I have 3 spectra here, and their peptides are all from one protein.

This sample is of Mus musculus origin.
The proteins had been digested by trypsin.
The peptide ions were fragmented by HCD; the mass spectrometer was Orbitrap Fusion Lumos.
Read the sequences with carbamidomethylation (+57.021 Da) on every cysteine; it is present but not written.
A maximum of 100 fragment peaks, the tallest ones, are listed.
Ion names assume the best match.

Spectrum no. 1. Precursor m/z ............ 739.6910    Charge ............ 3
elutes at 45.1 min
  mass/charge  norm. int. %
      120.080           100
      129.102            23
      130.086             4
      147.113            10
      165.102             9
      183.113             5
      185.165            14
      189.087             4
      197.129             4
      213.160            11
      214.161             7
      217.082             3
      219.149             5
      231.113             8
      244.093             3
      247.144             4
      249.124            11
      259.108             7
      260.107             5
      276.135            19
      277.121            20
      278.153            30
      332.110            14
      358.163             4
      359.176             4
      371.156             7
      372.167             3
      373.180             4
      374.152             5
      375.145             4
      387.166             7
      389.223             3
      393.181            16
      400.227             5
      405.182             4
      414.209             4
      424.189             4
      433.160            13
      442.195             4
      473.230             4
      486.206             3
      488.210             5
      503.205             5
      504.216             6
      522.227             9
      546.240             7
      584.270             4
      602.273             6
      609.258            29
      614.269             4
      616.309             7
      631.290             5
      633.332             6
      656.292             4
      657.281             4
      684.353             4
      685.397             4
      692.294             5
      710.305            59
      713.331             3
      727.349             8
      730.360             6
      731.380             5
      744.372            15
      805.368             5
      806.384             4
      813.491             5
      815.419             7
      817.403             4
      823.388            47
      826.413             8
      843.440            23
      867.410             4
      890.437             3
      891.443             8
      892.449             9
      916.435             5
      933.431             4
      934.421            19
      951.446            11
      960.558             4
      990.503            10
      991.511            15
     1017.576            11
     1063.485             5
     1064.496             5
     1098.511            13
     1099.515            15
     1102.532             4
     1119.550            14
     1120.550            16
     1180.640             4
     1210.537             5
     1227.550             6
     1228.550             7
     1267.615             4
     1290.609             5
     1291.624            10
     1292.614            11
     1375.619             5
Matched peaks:
147.113: y1
278.153: y2
393.181: y3
522.227: y4
609.258: y5
710.305: y6
823.388: y7
951.446: y8
1098.511: y9
1227.550: y10
616.309: b5
744.372: b6
843.440: b7
990.503: b8
1119.550: b9
129.102: y1-H2O
130.086: y1-NH3
504.216: y4-H2O
692.294: y6-H2O
805.368: y7-H2O
933.431: y8-H2O
934.421: y8-NH3
1210.537: y10-NH3
727.349: b6-NH3
826.413: b7-NH3
1102.532: b9-NH3
189.087: TS internal
217.082: SE internal
219.149: VF-CO internal
244.093: EN internal
247.144: VF internal
260.107: MQ internal
276.135: FQ internal
332.110: SED internal
359.176: MQV internal
374.152: NMQ internal
424.189: FEF internal
433.160: TSED internal
120.080: Imm-F
1099.515: y9 isotope
1120.550: b9 isotope
1228.550: y10 isotope
Best candidate: IKENMQVFEFQLTSEDMK
Match confidence: 99%

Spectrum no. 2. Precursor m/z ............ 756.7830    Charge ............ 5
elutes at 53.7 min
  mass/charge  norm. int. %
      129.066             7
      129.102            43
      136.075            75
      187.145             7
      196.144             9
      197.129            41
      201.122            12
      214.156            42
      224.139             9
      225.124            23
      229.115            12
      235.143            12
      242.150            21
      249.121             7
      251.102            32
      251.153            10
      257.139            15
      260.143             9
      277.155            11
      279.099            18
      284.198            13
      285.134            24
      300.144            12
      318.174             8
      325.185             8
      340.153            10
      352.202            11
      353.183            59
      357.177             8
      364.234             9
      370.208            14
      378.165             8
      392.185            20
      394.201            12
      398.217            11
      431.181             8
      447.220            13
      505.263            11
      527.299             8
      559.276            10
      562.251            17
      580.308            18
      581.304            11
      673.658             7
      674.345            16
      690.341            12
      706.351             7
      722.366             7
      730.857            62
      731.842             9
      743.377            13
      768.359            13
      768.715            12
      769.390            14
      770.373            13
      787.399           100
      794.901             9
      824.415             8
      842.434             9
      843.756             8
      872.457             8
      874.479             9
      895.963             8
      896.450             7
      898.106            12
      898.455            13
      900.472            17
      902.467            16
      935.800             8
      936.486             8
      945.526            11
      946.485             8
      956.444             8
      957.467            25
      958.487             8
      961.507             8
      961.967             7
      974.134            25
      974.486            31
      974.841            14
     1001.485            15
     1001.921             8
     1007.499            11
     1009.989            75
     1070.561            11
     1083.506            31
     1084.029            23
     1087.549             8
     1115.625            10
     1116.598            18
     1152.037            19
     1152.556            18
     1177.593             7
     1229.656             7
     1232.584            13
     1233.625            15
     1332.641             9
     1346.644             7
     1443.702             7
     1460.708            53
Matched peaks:
318.174: y3
447.220: y4
562.251: y5
690.341: y6
787.399: y7
394.201: y7^2
900.472: y8
1177.593: y10
1460.708: y13
730.857: y13^2
794.901: y14^2
1009.989: y18^2
673.658: y18^3
1083.506: y19^2
1152.037: y20^2
768.359: y20^3
843.756: y22^3
1346.644: y23^2
898.106: y23^3
935.800: y24^3
974.134: y25^3
242.150: b2
370.208: b3
129.102: y1-H2O
769.390: y7-H2O
770.373: y7-NH3
1443.702: y13-NH3
1001.485: y18-NH3^2
224.139: b2-H2O
225.124: b2-NH3
352.202: b3-H2O
353.183: b3-NH3
580.308: b5-H2O
581.304: b5-NH3
743.377: b6-H2O
842.434: b7-H2O
957.467: b8-H2O
1070.561: b9-H2O
1233.625: b10-H2O
872.457: b14-H2O^2
1087.549: b18-H2O^2
214.156: a2
251.102: DY-CO internal
257.139: HF-CO internal
260.143: MK internal
277.155: LY internal
279.099: DY internal
285.134: HF internal
357.177: QLD internal
364.234: LIH internal
378.165: DYV internal
398.217: IHF internal
431.181: PMAM internal
505.263: DLYL internal
527.299: YLIH internal
559.276: PMAMK internal
136.075: Imm-Y
Best candidate: QLQLDYVDLYLIHFPMAMKPGENYLPKDENGK
Match confidence: 99%

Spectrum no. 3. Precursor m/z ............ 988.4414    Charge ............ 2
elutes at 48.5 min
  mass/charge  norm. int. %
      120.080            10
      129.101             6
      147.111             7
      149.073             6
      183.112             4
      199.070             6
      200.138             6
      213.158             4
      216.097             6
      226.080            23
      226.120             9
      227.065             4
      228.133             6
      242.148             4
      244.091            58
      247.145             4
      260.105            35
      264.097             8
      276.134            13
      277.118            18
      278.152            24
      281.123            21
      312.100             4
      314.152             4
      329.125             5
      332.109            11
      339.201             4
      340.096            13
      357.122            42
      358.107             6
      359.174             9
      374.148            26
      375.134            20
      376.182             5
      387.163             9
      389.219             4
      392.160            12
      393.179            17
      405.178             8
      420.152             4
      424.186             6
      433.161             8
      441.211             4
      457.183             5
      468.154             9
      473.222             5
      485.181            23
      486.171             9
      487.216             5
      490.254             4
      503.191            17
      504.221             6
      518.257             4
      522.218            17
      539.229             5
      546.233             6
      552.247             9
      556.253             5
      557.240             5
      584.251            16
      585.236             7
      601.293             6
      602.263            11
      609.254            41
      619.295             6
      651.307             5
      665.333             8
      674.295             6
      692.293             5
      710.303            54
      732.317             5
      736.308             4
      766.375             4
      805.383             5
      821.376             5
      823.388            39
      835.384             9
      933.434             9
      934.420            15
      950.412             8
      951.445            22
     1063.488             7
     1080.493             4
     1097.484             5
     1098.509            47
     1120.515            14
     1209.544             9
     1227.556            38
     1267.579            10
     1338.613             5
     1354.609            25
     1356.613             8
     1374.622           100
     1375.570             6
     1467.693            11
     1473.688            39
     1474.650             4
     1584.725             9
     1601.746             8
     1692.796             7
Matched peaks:
147.111: y1
278.152: y2
393.179: y3
522.218: y4
609.254: y5
710.303: y6
823.388: y7
951.445: y8
1098.509: y9
1227.556: y10
1374.622: y11
1473.688: y12
1601.746: y13
244.091: b2
375.134: b3
503.191: b4
602.263: b5
129.101: y1-H2O
692.293: y6-H2O
805.383: y7-H2O
933.434: y8-H2O
934.420: y8-NH3
1080.493: y9-H2O
1209.544: y10-H2O
1356.613: y11-H2O
1584.725: y13-NH3
226.080: b2-H2O
227.065: b2-NH3
357.122: b3-H2O
358.107: b3-NH3
485.181: b4-H2O
486.171: b4-NH3
584.251: b5-H2O
585.236: b5-NH3
216.097: a2
200.138: QV-CO internal
228.133: QV internal
242.148: QL internal
247.145: VF internal
260.105: MQ internal
276.134: FQ internal
277.118: FE internal
332.109: SED internal
359.174: MQV internal
374.148: NMQ internal
387.163: EFQ-H2O internal
389.219: FQL internal
405.178: EFQ internal
424.186: FEF internal
518.257: EFQL internal
552.247: FEFQ internal
120.080: Imm-F
Best candidate: ENMQVFEFQLTSEDMK
Match confidence: 99%
Further peaks fit a co-eluting peptide: VLAPQISFGLDVSSEEER, 2+, precursor 988.50. Ions: b2 213.158, y6 736.308, y9 1063.488, y10 1120.515, y11 1267.579, y12 1354.609, y13 1467.693, y15 1692.796

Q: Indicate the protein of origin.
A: Estradiol 17 beta-dehydrogenase 5 (Akr1c6, P70694).

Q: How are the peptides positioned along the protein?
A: QLQLDYVDLYLIHFPMAMKPGENYLPKDENGK (105-136), IKENMQVFEFQLTSEDMK (277-294), ENMQVFEFQLTSEDMK (279-294).

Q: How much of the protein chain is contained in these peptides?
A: Coverage by residue: 50 of 323 (15%).